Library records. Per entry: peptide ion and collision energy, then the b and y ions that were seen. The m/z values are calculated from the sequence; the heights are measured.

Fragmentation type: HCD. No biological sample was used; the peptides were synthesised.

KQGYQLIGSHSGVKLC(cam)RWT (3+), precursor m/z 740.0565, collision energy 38
<peaks>
120.066[25] [y1]
239.126[7] [b4++]
257.161[30] [b2]
306.145[6] [y2]
314.182[9] [b3]
432.231[12] [y6++]
462.246[54] [y3]
553.792[14] [y9++]
600.312[9] [b11++]
605.304[21] [b5]
622.277[46] [y4]
665.838[14] [y11++]
694.349[44] [y12++]
718.388[22] [b6]
735.361[86] [y5]
742.404[9] [b14++]
750.891[34] [y13++]
807.433[16] [y14++]
831.472[9] [b7]
863.456[86] [y6]
871.462[12] [y15++]
962.524[23] [y7]
981.504[17] [y17++]
1019.545[74] [y8]
1106.578[100] [y9]
1243.636[20] [y10]
1330.668[15] [y11]
1387.690[46] [y12]
1500.774[11] [y13]
</peaks>

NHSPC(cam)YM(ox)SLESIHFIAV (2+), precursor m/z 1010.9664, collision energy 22
<peaks>
252.109[49] [b2]
339.141[43] [b3]
586.335[19] [y5]
596.225[4] [b5]
759.288[4] [b6]
786.451[5] [y7]
786.832[33] [b13++]
841.899[3] [y14++]
860.366[70] [b14++]
885.415[17] [y15++]
906.323[4] [b7]
915.493[4] [y8]
916.908[100] [b15++]
952.427[75] [b16++]
953.945[7] [y16++]
1028.578[3] [y9]
1106.439[4] [b9]
1115.609[3] [y10]
1235.482[7] [b10]
1262.645[3] [y11]
1435.598[15] [b12]
1572.657[3] [b13]
1682.792[30] [y14]
1769.824[16] [y15]
</peaks>

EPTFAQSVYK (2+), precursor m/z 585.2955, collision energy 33
<peaks>
147.113[45] [y1]
227.103[12] [b2]
310.176[50] [y2]
409.245[12] [y3]
421.724[5] [y7++]
472.248[6] [y8++]
496.277[40] [y4]
520.774[13] [y9++]
624.335[40] [y5]
695.372[100] [y6]
761.346[4] [b7]
842.441[32] [y7]
943.488[32] [y8]
</peaks>

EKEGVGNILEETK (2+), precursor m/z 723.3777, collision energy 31
<peaks>
147.113[14] [y1]
248.160[38] [y2]
258.145[21] [b2]
377.203[15] [y3]
387.187[31] [b3]
444.209[4] [b4]
506.246[28] [y4]
543.277[10] [b5]
600.299[2] [b6]
619.330[31] [y5]
658.856[27] [y12++]
732.414[12] [y6]
827.426[4] [b8]
846.457[10] [y7]
903.478[100] [y8]
940.510[4] [b9]
1002.547[15] [y9]
1059.568[61] [y10]
1069.552[6] [b10]
1188.611[69] [y11]
1198.595[9] [b11]
1299.643[2] [b12]
</peaks>

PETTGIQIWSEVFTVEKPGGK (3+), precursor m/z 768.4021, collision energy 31
<peaks>
147.113[11] [y1]
204.134[3] [y2]
227.103[64] [b2]
261.156[9] [y3]
328.150[26] [b3]
357.711[7] [y7++]
358.208[96] [y4]
408.235[20] [y8++]
429.198[9] [b4]
481.769[29] [y9++]
486.219[16] [b5]
486.303[46] [y5]
531.303[9] [y10++]
595.824[6] [y11++]
599.304[54] [b6]
615.346[50] [y6]
639.340[13] [y12++]
714.414[54] [y7]
727.362[54] [b7]
732.380[17] [y13++]
788.922[5] [y14++]
815.462[84] [y8]
840.446[68] [b8]
852.951[12] [y15++]
938.004[9] [y17++]
962.531[100] [y9]
988.528[15] [y18++]
1026.526[11] [b9]
1039.052[20] [y19++]
1061.599[25] [y10]
1113.557[7] [b10]
1190.642[16] [y11]
1242.600[26] [b11]
1277.674[37] [y12]
1341.668[12] [b12]
1463.753[22] [y13]
</peaks>